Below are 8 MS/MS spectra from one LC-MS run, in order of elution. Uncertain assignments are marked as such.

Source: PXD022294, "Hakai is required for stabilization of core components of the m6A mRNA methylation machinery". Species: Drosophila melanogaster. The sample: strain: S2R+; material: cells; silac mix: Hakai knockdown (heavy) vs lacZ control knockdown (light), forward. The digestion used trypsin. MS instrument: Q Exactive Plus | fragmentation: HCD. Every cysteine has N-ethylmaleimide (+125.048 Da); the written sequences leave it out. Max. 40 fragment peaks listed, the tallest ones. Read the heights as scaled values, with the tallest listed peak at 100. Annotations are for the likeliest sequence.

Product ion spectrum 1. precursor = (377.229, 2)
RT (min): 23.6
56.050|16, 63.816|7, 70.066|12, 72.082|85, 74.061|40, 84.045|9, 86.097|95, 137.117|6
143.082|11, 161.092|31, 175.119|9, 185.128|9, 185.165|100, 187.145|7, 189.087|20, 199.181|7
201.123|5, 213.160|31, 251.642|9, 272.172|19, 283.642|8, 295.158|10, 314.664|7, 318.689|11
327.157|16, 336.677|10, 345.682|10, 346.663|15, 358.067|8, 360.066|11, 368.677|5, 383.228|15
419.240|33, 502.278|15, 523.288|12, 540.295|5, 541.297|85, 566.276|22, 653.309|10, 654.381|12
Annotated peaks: imm P 70.07, imm V 72.08, imm T 74.06, imm L/I 86.10, y1 185.13, a2 185.17, b2 213.16, y6-H2O(2+) 318.69, y3 383.23, y5-H2O 523.29, y5 541.30, y6 654.38
Call: VLGTPTR[+10.0083], probable, 95%
Calculated mass: 752.4420 Da | Explained intensity: 60% | Bonds covered: 4 of 6 | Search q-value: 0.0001 | Precursor neutral mass: 752.443 Da | Order not shown by the fragments: G3-T4, P5-T6

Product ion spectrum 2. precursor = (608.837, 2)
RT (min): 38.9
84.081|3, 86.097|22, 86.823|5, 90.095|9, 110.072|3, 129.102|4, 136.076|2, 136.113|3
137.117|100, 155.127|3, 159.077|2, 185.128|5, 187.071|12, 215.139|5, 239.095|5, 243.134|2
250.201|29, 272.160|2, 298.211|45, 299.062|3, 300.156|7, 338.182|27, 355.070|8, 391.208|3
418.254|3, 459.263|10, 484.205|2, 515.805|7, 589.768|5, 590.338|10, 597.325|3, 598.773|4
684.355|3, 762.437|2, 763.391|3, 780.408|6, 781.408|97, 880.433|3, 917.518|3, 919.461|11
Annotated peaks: imm L/I 86.10, a2 159.08, y1 185.13, b2 187.07, int. EL-CO 215.14, int. EL 243.13, int. LK[+8.0142] 250.20, a3 272.16, y2 298.21, b3 300.16, y7(2+) 391.21, b4-H2O 418.25, y8(2+) 459.26, int. PSPSD 484.21, y9(2+) 515.81, y5 597.33, y6 684.36, y7-H2O 763.39, y7 781.41, y8 917.52, b9 919.46
Call: GELK[+8.0142]PSPSDLR[+10.0083], secure, 99%
Calculated mass: 1215.6578 Da | Explained intensity: 58% | Bonds covered: 7 of 10 | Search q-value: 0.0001 | Protein match: procollagen-proline 4-dioxygenase (PH4alphaEFB, Q9VA69) | Species: Drosophila melanogaster | Precursor neutral mass: 1215.659 Da | Order not shown by the fragments: G1-E2, P7-D9

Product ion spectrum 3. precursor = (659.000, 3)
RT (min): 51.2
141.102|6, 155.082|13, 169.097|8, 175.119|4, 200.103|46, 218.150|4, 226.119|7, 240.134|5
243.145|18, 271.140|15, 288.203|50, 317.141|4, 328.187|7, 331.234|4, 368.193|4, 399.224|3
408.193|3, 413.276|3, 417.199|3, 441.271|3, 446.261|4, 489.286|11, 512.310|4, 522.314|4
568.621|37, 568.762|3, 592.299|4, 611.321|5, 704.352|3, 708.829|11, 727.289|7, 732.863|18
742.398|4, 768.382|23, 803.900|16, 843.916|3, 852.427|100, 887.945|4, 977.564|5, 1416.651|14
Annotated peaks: int. AP-CO 141.10, int. AP 169.10, y1 175.12, b3 200.10, int. AAP 240.13, a4 243.15, b4 271.14, y2 288.20, b5 368.19, y8(2+) 489.29, y17(3+) 592.30, y10(2+) 611.32, y12(2+) 704.35, y13(2+) 732.86, y14(2+) 768.38, y15(2+) 803.90, y16-NH3(2+) 843.92, y16(2+) 852.43, y17(2+) 887.95, y8 977.56
Call: AGAAPAAGADEDAPHRLDIR selected as M+1, secure, 99%
Calculated mass: 1972.9715 Da | Explained intensity: 71% | Bonds covered: 10 of 19 | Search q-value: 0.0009 | Protein match: Tyrosine--tRNA ligase (TyrRS, Q9VV60) | Species: Drosophila melanogaster | Precursor neutral mass: 1973.978 Da (M+1 peak) | Order not shown by the fragments: A1-A3, A9-D10, E11-D12, A13-D18

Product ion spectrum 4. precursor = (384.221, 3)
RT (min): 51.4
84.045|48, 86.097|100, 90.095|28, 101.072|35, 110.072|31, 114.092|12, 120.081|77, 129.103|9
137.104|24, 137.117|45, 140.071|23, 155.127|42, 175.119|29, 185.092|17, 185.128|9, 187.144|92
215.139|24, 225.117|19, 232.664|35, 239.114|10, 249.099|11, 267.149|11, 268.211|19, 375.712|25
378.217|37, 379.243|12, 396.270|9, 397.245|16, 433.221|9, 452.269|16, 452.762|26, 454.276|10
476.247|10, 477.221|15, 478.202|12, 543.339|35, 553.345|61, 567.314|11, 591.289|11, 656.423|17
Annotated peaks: imm Q-NH3 84.05, imm L/I 86.10, a1 101.07, imm H 110.07, imm F 120.08, y1-H2O 137.12, y1 155.13, b4-H2O(2+) 239.11, y2 268.21, p-H2O(3+) 378.22, y3-NH3 379.24, y3 396.27, y6(2+) 397.25, b7-H2O(2+) 433.22, y7-NH3(2+) 452.76, b4-H2O 477.22, b4-NH3 478.20, y4 543.34, b5-NH3 591.29, y5 656.42
Call: QTQHLFQLK[+8.0142], secure, 99%
Calculated mass: 1149.6386 Da | Explained intensity: 56% | Bonds covered: 6 of 8 | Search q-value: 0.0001 | Protein match: CDK5RAP3 protein homolog (CG30291, Q95SK3) | Species: Drosophila melanogaster | Precursor neutral mass: 1149.641 Da | Order not shown by the fragments: Q1-Q3

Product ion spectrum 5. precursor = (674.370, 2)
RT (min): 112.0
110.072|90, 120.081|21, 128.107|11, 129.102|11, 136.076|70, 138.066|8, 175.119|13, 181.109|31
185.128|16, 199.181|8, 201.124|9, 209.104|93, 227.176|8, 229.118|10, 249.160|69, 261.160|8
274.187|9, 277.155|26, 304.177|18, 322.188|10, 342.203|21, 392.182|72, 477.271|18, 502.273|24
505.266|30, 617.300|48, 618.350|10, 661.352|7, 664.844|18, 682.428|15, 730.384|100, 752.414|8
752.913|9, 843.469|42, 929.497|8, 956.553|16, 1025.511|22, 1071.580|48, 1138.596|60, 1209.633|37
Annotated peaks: imm Y 136.08, y1 175.12, int. LI-CO 199.18, int. LD-CO 201.12, int. LI 227.18, int. LD 229.12, a2 249.16, y2 274.19, b2 277.16, int. LDL 342.20, b3 392.18, a4 477.27, y4 502.27, b4 505.27, y5 617.30, b5 618.35, y6 730.38, y7 843.47, y8 956.55, y9 1071.58
Call: YLDLILN[+0.9840]NNVR, probable, 95%
Calculated mass: 1346.7194 Da | Explained intensity: 57% | Bonds covered: 8 of 10 | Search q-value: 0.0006 | Precursor neutral mass: 1346.725 Da | Order not shown by the fragments: Y1-L2

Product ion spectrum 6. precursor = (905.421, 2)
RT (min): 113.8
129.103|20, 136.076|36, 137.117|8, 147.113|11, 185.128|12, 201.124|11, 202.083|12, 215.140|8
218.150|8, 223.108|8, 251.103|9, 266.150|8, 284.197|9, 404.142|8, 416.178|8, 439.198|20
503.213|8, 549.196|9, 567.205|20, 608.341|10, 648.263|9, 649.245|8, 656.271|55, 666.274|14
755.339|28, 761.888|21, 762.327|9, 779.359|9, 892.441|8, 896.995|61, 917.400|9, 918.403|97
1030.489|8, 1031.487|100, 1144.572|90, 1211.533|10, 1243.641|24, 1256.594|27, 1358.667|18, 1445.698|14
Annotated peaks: imm Y 136.08, y1 185.13, int. SN 202.08, a2 223.11, b2 251.10, int. SNSD 404.14, int. NSDV 416.18, b5-H2O 549.20, b5 567.21, b6-H2O 648.26, b6-NH3 649.25, y5 656.27, b6 666.27, y6 755.34, b7-NH3 762.33, b7 779.36, b8 892.44, y7 918.40, y8 1031.49, y9 1144.57, y10 1243.64, y11 1358.67, y12 1445.70
Call: YSNSDVIIYVGCGER[+10.0083], secure, 99%
Calculated mass: 1808.8279 Da | Explained intensity: 70% | Bonds covered: 10 of 14 | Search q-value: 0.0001 | Precursor neutral mass: 1808.827 Da | Order not shown by the fragments: Y1-S2, G11-E14

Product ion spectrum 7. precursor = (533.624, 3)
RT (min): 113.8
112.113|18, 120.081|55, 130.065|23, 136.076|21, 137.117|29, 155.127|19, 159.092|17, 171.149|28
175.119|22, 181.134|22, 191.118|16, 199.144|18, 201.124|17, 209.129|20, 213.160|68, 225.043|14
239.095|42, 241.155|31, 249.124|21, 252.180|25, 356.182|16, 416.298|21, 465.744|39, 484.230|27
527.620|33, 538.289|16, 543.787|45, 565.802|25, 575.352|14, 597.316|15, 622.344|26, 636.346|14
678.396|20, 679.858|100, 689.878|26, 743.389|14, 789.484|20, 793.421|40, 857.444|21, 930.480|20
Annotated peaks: a1 112.11, imm F 120.08, y1 175.12, int. LS 201.12, a2 213.16, b2 241.16, b3 356.18, y3 416.30, y7(2+) 465.74, p-H2O(3+) 527.62, b5-H2O 538.29, y9(2+) 565.80, y10(2+) 622.34, y5 678.40, y11(2+) 679.86, y6 793.42, y7 930.48
Call: [+26.0157]-LTDLSIHDFDKLR, uncertain, 40% / other, uncertain, 60%
Precursor neutral mass: 1597.850 Da

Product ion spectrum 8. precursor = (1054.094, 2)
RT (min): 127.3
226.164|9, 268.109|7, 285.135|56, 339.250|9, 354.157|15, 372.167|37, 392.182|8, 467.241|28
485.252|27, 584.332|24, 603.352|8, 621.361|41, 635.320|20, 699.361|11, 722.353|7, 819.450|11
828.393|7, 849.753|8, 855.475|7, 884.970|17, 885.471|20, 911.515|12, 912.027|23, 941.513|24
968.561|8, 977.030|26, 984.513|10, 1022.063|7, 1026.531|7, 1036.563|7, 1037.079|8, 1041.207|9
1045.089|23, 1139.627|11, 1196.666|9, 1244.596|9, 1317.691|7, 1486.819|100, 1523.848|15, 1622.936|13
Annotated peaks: y2 226.16, b2 285.14, y3 339.25, b3-H2O 354.16, b3 372.17, b4-H2O 467.24, b4 485.25, y5 584.33, b5-H2O 603.35, b5 621.36, y6 699.36, b14(2+) 819.45, b7 855.48, b15(2+) 884.97, b15(2+) M+1 885.47, y8 911.52, y16(2+) 912.03, b16(2+) 941.51, b8 968.56, b17(2+) 977.03, y9 1026.53, p-H2O(2+) 1045.09, y10 1139.63, b10 1196.67, y13 1486.82, b13 1523.85, y14 1622.94
Call: FHSLK[+8.0142]PHLLDIVDNMLAK[+8.0142], secure, 99%
Calculated mass: 2106.1631 Da | Explained intensity: 84% | Bonds covered: 14 of 17 | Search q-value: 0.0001 | Protein match: AT21416p (Past1, Q8T8W3) | Species: Drosophila melanogaster | Precursor neutral mass: 2106.173 Da | Order not shown by the fragments: F1-H2, P6-H7, I11-V12